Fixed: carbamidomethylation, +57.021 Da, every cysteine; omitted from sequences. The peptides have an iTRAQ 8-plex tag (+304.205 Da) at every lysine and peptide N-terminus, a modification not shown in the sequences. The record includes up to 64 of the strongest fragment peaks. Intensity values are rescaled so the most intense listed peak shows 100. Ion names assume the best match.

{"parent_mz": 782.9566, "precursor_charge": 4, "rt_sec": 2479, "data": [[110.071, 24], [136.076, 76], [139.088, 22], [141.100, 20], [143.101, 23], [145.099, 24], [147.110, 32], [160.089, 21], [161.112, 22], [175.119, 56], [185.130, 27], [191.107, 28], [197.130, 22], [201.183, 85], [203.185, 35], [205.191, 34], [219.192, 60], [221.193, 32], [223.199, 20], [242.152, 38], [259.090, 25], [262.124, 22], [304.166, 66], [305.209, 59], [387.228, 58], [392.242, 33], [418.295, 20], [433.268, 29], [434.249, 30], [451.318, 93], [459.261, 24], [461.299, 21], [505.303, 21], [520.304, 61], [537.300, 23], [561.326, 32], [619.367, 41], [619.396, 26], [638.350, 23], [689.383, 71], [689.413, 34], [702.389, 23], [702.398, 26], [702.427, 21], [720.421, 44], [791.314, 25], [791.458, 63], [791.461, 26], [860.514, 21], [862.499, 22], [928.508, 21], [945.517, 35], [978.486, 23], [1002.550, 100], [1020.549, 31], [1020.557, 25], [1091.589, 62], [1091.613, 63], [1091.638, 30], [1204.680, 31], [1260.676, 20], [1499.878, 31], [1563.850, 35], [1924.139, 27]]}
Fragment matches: 242.152 = int. GAI, 392.242 = b1, 451.318 = y1, 520.304 = b2, 619.367 = b3, 702.398 = b4-18, 720.421 = b4, 791.458 = b5, 862.499 = b6, 945.517 = b7-18, 1002.550 = b8-18, 1020.557 = b8, 1091.589 = b9, 1204.680 = b10, 1499.878 = y7
Proposed peptides:
- SQVTAATGAIALIQLQEDMKK - 99%
Chemical formula: C116[13C]21H238N35[15N]3O41S; Theoretical neutral mass: 3127.8043 Da; Order not fixed by the main ion series: T7-G8, A11-Q14, L15-K20

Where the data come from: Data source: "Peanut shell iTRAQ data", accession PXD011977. This sample is of Arachis hypogaea origin. The sample: run type: fraction series; material: shell; extract: high-pH reversed-phase peptide fraction; itraq channels: mixed treatment conditions. Proteolytic enzyme: trypsin. MS instrument: TripleTOF 5600.